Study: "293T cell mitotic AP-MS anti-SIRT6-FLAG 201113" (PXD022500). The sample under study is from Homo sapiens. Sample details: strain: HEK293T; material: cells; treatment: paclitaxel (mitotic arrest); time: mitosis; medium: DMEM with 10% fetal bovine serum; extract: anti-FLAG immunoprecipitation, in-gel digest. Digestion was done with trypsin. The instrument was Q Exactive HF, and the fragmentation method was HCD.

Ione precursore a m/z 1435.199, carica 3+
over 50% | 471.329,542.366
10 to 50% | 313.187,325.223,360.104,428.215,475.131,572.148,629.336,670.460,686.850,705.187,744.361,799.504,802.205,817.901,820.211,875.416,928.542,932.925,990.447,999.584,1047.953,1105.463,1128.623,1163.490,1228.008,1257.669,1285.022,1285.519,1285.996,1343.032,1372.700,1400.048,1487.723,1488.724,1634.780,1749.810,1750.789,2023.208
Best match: (cam)-LAADEDDDDDDEEDDDEDDDDDDFDDEEAEEKAPVKK, leaning
Observed mass: 4302.575 Da
What each peak is: 471.329 [y4] | 542.366 [y5 +A] | 670.460 [y6 +K] | 799.504 [y7 +E] | 928.542 [y8 +E] | 999.584 [y9 +A] | 1128.623 [y10 +E] | 1257.669 [y11 +E] | 629.336 [y11 2+] | 1372.700 [y12 +D] | 686.850 [y12 2+] | 1487.723 [y13 +D] | 744.361 [y13 2+] | 1634.780 [y14 +F] | 817.901 [y14 2+] | 1749.810 [y15 +D] | 875.416 [y15 2+] | 932.925 [y16 2+ +D] | 990.447 [y17 2+ +D] | 1047.953 [y18 2+ +D] | 1105.463 [y19 2+ +D] | 1285.022 [y22 2+ +DED] | 1400.048 [y24 2+ +DD] | 313.187 [b3 +(cam)-LAA] | 428.215 [b4 +D] | 2023.208 [y35-NH3 2+] | 325.223 [internal PVK] | 360.104 [internal DED] | 475.131 [internal DEDD] | 1285.519 [y22 2+ iso1] | 1488.724 [y13 iso1]